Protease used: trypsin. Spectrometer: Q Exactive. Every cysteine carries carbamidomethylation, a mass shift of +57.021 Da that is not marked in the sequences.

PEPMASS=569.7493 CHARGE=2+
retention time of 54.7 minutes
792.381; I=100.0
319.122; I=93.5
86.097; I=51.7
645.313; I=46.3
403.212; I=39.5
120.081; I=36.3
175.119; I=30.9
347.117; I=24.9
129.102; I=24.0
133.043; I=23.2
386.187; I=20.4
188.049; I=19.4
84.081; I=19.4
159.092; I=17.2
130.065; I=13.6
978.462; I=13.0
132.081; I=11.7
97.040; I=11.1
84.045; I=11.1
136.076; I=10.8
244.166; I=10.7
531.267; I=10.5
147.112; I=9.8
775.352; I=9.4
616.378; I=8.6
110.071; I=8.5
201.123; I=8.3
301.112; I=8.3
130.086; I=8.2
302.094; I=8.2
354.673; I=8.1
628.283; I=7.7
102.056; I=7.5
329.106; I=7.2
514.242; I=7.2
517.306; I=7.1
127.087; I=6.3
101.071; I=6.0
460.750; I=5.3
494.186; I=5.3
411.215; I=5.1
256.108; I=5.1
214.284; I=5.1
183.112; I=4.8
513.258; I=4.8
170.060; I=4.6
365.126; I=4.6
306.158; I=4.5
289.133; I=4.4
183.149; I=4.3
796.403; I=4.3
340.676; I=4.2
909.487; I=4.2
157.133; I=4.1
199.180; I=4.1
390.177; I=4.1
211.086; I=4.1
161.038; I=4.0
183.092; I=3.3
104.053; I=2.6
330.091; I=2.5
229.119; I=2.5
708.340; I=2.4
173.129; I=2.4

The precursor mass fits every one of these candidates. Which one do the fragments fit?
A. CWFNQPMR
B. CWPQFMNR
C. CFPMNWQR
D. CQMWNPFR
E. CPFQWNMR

A, namely CWFNQPMR. Matched b and y ions: 9 for A, 4 for B, 2 for C, 2 for D and 3 for E.

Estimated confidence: very high
Annotation:
175.12 y1
306.16 y2
403.21 y3
531.27 y4
645.31 y5
792.38 y6
978.46 y7
347.12 b2
494.19 b3
289.13 y2-NH3
386.19 y3-NH3
513.26 y4-H2O
514.24 y4-NH3
628.28 y5-NH3
775.35 y6-NH3
329.11 b2-H2O
133.04 a1
319.12 a2
390.18 int. FNQ
84.05 imm(Q-NH3)
101.07 imm(Q)
104.05 imm(M)
120.08 imm(F)
159.09 imm(W)